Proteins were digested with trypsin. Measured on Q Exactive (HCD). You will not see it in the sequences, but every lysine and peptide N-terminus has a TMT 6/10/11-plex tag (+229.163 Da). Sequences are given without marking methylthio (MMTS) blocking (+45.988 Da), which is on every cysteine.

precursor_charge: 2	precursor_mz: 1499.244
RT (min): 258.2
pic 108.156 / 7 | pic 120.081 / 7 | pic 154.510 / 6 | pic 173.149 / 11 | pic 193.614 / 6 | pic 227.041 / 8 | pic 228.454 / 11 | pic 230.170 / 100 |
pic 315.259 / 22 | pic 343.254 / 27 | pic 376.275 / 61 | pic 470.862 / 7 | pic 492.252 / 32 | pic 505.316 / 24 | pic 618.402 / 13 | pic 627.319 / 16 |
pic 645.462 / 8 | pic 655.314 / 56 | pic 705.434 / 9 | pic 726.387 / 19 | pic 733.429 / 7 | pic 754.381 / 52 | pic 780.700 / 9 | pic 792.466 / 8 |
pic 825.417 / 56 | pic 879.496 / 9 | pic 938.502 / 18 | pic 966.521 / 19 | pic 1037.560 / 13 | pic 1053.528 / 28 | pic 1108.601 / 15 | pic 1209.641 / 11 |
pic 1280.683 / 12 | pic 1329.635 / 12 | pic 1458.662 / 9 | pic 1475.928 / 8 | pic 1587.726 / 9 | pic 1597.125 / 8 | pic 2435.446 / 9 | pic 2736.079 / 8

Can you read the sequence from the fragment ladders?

Precursor at m/z 1499.244 and 2+, hence neutral mass 2996.473 Da.

With water plus a proton (19.018) as the starting point, the y ladder from the C-terminus reads:
y1 376.275: +357.257 = K(+229.16)
y2 505.316: +129.041 = E
y3 618.402: +113.086 = L/I
y4 705.434: +87.032 = S
y5 792.466: +87.032 = S
y6 879.496: +87.030 = S
y7 966.521: +87.025 = S
y8 1037.560: +71.039 = A
y9 1108.601: +71.041 = A
y10 1209.641: +101.040 = T
y11 1280.683: +71.042 = A
Final y -> MH+: 1716.80 = a gap that this step does not resolve

b ions: N-terminus first, starting mass one proton (1.007):
b1 343.254: +342.247 = L/I with the terminal +229.16
b2 492.252: +148.998 = C(+45.99)
b3 655.314: +163.062 = Y
b4 754.381: +99.067 = V
b5 825.417: +71.036 = A
b6 938.502: +113.085 = L/I
b7 1053.528: +115.026 = D
b9 1329.635: +276.107 = a gap, perhaps E + F

Between the cleavages of b 1329.635 and y 1280.683, by the precursor mass: 388.17 = a gap that this step does not resolve

The steps fix LCYVALD[276.107][388.17]ATAASSSSLEK, where a mass stands for residues that they leave open. Mass does not tell L from I, so L stands for either.

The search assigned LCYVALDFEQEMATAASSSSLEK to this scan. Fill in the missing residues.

276.107: FE, 276.111 by calculation
388.17: QEM, 388.142 by calculation
The whole peptide comes to 2996.459 Da, against 2996.473 measured.

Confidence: 0.99
Fragment assignments: tag ion at 230.170 | y1 at 376.275 | b3 at 655.314 | b5 at 825.417 | b4 at 754.381 | b2 at 492.252 | b7 at 1053.528 | b1 at 343.254 | y2 at 505.316 | a1 at 315.259 | y7 at 966.521 | a4 at 726.387 | b6 at 938.502 | a3 at 627.319 | y9 at 1108.601 | y3 at 618.402 | y8 at 1037.560 | b9 at 1329.635 | y11 at 1280.683 | y10 at 1209.641 | y6 at 879.496 | y4 at 705.434 | y5 at 792.466 | immonium F at 120.081